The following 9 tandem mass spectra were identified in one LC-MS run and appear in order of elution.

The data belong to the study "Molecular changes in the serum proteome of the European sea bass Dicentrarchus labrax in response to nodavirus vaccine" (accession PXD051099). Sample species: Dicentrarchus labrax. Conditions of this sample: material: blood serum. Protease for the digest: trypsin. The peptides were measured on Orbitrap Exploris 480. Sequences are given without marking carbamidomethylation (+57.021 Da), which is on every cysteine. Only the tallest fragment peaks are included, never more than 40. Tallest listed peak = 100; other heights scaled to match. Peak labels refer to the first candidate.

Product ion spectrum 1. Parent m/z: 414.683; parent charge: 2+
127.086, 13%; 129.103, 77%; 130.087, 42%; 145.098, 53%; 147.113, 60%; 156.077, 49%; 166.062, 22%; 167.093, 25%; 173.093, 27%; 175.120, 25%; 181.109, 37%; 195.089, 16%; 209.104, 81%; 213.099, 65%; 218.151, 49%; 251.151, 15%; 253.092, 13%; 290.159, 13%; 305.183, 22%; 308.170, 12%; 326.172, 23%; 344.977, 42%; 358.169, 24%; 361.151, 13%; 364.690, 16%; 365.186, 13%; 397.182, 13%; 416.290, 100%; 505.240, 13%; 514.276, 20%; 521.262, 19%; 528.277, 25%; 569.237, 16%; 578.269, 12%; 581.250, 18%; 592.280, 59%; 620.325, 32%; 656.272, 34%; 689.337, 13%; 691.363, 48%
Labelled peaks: 129.103: y1-H2O, 130.087: y1-NH3, 145.098: a2, 147.113: y1, 173.093: b2, 365.186: y3, 569.237: y5, 592.280: y6-CH4SO, 656.272: y6
Peptide matches:
* ATSGM(ox)AM(ox)K - very high
Modified residues: oxidation on M5 and oxidation on M7
Chemical formula: C31H57N9O13S2
Order taken from the database: A1-T2, G4-M5, A6-M7
Probably co-isolated: HAVSEGTK/2 at m/z 414.71, with 209.104: b2, 305.183: y3, 308.170: b3, 521.262: y5, 620.325: y6, 691.363: y7

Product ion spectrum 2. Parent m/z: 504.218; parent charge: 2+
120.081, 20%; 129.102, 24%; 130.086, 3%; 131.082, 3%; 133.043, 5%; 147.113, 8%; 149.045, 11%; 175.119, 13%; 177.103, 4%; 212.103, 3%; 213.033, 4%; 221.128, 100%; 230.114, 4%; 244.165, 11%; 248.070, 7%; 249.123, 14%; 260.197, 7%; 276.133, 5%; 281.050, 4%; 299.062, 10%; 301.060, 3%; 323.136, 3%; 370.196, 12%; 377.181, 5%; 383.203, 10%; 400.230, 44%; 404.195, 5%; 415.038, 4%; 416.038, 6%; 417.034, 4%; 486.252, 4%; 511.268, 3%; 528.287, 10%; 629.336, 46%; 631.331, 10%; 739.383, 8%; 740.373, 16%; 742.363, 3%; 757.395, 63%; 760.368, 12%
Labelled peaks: 129.102: y1-H2O, 130.086: y1-NH3, 133.043: imm C(cam), 147.113: y1, 244.165: y2, 248.070: b2, 404.195: y3, 631.331: y5, 742.363: y6-H2O, 760.368: y6
Peptide matches:
* SCENLCPK - high
Modified residues: only the fixed ones
Chemical formula: C39H66N12O15S2
Order taken from the database: S1-C2, N4-L5
Probably co-isolated: TFQTQPQR/2 at m/z 503.26, with 175.119: y1, 249.123: b2, 377.181: b3, 400.230: y3, 528.287: y4, 629.336: y5, 757.395: y6

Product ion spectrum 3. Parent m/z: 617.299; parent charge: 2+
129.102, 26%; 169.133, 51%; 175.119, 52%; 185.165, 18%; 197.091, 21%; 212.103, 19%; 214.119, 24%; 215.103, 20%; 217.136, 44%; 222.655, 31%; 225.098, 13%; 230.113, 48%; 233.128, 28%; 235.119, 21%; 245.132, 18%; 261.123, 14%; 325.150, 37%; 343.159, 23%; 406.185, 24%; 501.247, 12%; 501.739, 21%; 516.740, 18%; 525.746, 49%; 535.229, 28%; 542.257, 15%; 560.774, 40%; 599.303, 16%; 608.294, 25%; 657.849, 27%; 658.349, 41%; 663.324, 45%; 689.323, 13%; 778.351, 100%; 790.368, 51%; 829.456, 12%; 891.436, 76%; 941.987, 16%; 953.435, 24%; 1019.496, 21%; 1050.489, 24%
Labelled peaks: 175.119: y1, 197.091: b2-H2O, 212.103: int(TQ-H2O), 215.103: b2, 230.113: int(TQ), 325.150: b3-H2O, 343.159: b3, 406.185: y3, 501.247: y8-H2O 2+, 501.739: y8-NH3 2+, 535.229: y4, 560.774: y9 2+, 608.294: parent-H2O 2+, 663.324: y5, 778.351: y6, 891.436: y7, 1019.496: y8
Peptide matches:
* (ac)-ATQIDKEACR - very high
Modified residues: acetylation on the N-terminus
Chemical formula: C49H84N16O19S
Order taken from the database: A8-C9
Probably co-isolated: LAPYTQEAGER/2 at m/z 617.81, with 689.323: y6, 790.368: y7, 953.435: y8, 1050.489: y9

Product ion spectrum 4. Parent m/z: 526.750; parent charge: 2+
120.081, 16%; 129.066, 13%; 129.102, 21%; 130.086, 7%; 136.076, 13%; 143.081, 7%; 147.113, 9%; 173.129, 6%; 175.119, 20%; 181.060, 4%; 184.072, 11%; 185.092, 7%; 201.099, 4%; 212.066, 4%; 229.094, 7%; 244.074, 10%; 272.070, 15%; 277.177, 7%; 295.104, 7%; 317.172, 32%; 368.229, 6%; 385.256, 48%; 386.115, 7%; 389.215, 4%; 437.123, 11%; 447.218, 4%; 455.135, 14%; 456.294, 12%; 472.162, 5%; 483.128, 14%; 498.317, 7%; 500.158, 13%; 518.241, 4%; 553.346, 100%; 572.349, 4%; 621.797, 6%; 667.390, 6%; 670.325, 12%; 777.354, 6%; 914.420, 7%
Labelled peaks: 175.119: y1, 201.099: int(NN-CO), 229.094: int(NN), 244.074: a2, 272.070: b2, 277.177: y5 2+, 368.229: y3-NH3, 385.256: y3, 386.115: b3, 456.294: y4, 472.162: a4, 483.128: b4-NH3, 500.158: b4, 518.241: parent-NH3 2+, 553.346: y5, 667.390: y6
Peptide matches:
* (pyro)-QCNNPAPLR - very high
Modified residues: cyclisation to pyroglutamate on the N-terminus
Chemical formula: C43H69N15O14S
Order taken from the database: Q1-C2, P7-L8

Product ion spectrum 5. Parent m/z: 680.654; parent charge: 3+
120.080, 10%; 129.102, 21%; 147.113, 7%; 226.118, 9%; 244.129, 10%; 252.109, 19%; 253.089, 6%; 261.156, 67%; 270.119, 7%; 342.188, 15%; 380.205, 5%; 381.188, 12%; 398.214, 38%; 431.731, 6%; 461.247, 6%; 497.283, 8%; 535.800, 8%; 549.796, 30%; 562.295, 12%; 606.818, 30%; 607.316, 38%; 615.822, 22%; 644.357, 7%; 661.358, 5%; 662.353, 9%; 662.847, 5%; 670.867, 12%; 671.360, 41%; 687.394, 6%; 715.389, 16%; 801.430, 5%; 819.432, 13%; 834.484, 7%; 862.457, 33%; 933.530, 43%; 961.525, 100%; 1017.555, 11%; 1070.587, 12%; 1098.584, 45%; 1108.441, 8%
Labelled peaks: 244.129: b5 2+, 461.247: y5, 562.295: y6, 661.358: y7, 819.432: y9, 1108.441: b10
Peptide matches:
* KGETATMDCNLGTVTGSAAR - high
Modified residues: only the fixed ones
Chemical formula: C80H138N26O32S2
Order taken from the database: K1-A5, T6-N10, G12-T13, G16-R20

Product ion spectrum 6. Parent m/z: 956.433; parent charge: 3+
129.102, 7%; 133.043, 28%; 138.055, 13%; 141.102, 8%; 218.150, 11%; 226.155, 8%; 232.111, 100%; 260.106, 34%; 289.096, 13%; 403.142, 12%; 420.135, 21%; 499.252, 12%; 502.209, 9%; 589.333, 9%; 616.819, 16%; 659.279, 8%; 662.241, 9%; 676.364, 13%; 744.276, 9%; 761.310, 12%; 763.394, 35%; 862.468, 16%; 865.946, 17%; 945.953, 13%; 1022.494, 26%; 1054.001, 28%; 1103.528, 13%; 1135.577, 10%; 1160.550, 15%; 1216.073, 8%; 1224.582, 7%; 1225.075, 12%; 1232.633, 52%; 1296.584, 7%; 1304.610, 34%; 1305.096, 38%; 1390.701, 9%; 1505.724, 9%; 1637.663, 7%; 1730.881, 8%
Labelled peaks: 129.102: y1-H2O, 133.043: a1, 218.150: y2, 226.155: int(PK), 232.111: a2, 260.106: b2, 289.096: int(CQ), 403.142: int(CQN), 420.135: b3, 499.252: int(PKDSA), 502.209: int(VCQN), 589.333: y7, 616.819: y13 2+, 662.241: b5, 676.364: y8, 744.276: b6-NH3, 761.310: b6, 763.394: y9, 862.468: y10, 865.946: y18 2+, 945.953: y19 2+, 1022.494: y11, 1054.001: y21 2+, 1103.528: y22 2+, 1135.577: y12, 1160.550: y23 2+, 1216.073: y24-NH3 2+, 1224.582: y24 2+, 1225.075: y24 2+ M+1, 1232.633: y13, 1304.610: y25 2+, 1390.701: y15, 1505.724: y16, 1730.881: y18
Peptide matches:
* CVCQNVSECPKDSAPLCVSSGAGSVAK - very high
Modified residues: only the fixed ones
Chemical formula: C114H191N35O43S4
Order taken from the database: C1-V2, S7-E8, P10-K11, S13-A14, G21-V25, A26-K27

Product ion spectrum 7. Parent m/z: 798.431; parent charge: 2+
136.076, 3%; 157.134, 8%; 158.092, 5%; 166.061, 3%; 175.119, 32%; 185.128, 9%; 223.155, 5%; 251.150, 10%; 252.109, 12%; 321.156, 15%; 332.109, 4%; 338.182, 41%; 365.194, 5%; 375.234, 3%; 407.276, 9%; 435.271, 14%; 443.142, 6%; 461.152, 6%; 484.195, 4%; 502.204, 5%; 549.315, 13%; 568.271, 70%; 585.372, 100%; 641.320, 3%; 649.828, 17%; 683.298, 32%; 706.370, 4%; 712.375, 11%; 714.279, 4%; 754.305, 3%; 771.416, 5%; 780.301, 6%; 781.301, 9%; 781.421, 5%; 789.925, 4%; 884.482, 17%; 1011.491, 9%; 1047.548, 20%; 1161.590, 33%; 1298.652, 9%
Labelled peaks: 136.076: imm Y, 157.134: a2, 158.092: y1-NH3, 175.119: y1, 185.128: b2, 223.155: int(LH-CO), 251.150: int(LH), 252.109: int(HN), 365.194: int(LHN), 375.234: y3, 407.276: a4, 435.271: b4, 502.204: int(HNYS), 549.315: b5, 585.372: y5, 641.320: y11-NH3 2+, 649.828: y11 2+, 706.370: y12 2+, 712.375: b6, 884.482: y8, 1011.491: b9, 1047.548: y9, 1161.590: y10, 1298.652: y11
Peptide matches:
* AILHNYSPDPITVR - very high
Modified residues: none
Chemical formula: C72H114N20O21
Order taken from the database: A1-I2, S7-D9, P10-I11, T12-V13

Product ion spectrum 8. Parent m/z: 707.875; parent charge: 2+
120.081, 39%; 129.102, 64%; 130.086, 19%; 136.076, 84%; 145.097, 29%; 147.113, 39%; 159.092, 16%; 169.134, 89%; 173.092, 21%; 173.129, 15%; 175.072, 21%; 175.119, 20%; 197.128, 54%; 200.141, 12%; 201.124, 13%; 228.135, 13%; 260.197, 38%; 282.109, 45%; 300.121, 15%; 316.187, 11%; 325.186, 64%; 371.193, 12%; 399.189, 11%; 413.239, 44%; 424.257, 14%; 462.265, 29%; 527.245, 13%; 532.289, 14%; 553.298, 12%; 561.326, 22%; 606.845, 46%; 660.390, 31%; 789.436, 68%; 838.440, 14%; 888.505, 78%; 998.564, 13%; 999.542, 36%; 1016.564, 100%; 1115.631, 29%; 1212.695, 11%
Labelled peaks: 129.102: y1-H2O, 130.086: y1-NH3, 147.113: y1, 169.134: int(PV-CO), 175.072: a2, 197.128: int(PV), 200.141: int(VQ-CO), 228.135: int(VQ), 260.197: y2, 282.109: b3-H2O, 300.121: b3, 325.186: int(PVQ), 371.193: a4, 399.189: b4, 424.257: int(PVQV), 527.245: b5, 553.298: int(PVQVE), 561.326: y5, 606.845: y11 2+, 660.390: y6, 789.436: y7, 888.505: y8, 998.564: y9-H2O, 999.542: y9-NH3, 1016.564: y9, 1115.631: y10, 1212.695: y11
Peptide matches:
* DSPVQVEVVSDLK - very high
Modified residues: none
Chemical formula: C61H103N15O23
Order taken from the database: D1-S2, V9-D11

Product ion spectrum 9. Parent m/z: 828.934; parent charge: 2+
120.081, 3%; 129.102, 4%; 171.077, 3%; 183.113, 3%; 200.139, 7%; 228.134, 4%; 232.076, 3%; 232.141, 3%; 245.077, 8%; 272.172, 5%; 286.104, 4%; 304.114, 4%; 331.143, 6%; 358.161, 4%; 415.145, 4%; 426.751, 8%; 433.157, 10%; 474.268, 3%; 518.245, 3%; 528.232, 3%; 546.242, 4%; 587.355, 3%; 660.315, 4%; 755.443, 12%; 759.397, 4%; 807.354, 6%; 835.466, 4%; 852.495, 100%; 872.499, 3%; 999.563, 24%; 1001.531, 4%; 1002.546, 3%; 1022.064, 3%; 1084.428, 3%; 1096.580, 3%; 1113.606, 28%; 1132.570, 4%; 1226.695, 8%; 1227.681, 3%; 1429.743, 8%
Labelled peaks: 200.139: a2, 228.134: b2, 759.397: y7, 872.499: y8, 1001.531: y9, 1132.570: y10, 1429.743: y13
Peptide matches:
* QVPTVMEIVSEPATR - high
Modified residues: none
Chemical formula: C71H121N19O24S
Order taken from the database: Q1-V2, P3-V5, V9-R15
Probably co-isolated: STDELNFPPALTTPR/2 at m/z 829.92, with 272.172: y2, 304.114: b3, 433.157: b4, 474.268: y4, 546.242: b5, 587.355: y5, 755.443: y7, 807.354: b7, 852.495: y8, 999.563: y9, 1113.606: y10, 1226.695: y11